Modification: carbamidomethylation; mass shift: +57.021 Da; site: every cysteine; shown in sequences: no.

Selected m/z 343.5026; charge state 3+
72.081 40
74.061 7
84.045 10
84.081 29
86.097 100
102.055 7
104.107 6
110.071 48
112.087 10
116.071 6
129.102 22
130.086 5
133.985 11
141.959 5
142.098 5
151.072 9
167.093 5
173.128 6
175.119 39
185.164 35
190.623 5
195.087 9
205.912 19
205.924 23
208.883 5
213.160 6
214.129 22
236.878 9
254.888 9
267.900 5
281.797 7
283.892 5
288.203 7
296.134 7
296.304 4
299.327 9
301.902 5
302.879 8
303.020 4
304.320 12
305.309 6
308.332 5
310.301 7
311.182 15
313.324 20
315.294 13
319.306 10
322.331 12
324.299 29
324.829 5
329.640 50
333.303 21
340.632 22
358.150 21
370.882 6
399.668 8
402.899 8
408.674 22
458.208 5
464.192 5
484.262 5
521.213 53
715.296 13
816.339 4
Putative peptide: unknown
Neutral mass: 1027.486 Da

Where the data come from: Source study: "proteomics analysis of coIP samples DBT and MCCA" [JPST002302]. Sample from Mus musculus. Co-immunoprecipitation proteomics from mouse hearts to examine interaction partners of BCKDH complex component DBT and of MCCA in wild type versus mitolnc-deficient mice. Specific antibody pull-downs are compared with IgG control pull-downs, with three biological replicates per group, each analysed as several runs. The sample: treatment: IgG control pull-down. Digestion enzyme: trypsin. The instrument was Q Exactive, and the fragmentation method was HCD.